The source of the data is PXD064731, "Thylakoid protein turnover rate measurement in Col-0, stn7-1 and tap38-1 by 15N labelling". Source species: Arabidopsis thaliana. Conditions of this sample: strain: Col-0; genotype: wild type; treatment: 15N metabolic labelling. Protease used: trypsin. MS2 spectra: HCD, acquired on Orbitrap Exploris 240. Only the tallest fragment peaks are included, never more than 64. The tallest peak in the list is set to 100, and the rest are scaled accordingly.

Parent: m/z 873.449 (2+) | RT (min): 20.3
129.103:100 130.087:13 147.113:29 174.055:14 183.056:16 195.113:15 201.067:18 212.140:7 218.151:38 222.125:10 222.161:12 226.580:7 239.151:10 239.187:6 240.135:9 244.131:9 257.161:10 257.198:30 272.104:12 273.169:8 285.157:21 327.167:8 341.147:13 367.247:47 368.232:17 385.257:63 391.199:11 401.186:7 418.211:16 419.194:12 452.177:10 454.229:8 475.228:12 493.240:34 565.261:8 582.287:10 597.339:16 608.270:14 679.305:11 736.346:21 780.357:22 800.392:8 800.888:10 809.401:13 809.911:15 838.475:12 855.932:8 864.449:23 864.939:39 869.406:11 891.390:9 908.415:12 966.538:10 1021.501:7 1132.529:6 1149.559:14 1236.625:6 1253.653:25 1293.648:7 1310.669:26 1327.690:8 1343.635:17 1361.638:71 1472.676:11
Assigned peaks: y1 +K at 147.11, y2 +A at 218.15, y4 +GW(+31.99) at 493.24, y5 +D at 608.27, y6 +A at 679.31, y7 +T at 780.36, y8 +Q at 908.42, y9 +L at 1021.50, y10 +Q at 1149.56, y12 +PD at 1361.64, y14++ +KQ at 809.40, b2 +KK at 257.20, b3 +Q at 385.26, b5 +PD at 597.34, b7 +QL at 838.48, b8 +Q at 966.54, b11 +TAD at 1253.65, b12 +G at 1310.67, b14++ +W(+31.99)A at 800.39, y1-H2O at 129.10, y1-NH3 at 130.09, y3-H2O at 418.21, y3-NH3 at 419.19, y8-NH3 at 891.39, y10-NH3 at 1132.53, y12-H2O at 1343.64, y13-NH3 at 1472.68, y13-H2O++ at 736.35, y14-NH3++ at 800.89, b2-H2O at 239.19, b3-H2O at 367.25, b3-NH3 at 368.23, b11-NH3 at 1236.63, b12-NH3 at 1293.65, p-H2O++ at 864.45, p-NH3++ at 864.94, internal KQ at 257.16, internal QPD at 341.15, internal PDQL at 454.23, internal PDQLQ at 582.29
Likeliest peptide: KKQPDQLQTADGW(+31.99)AK - 90%
Modified residues: dioxidation on W13; Elemental formula: C75H120N22O26; Calculated monoisotopic mass: 1744.8744 Da; Intensity explained: 76%; Bond coverage: 13 of 14; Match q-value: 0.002; Precursor neutral mass: 1744.883 Da; Order not shown by the fragments: P4-D5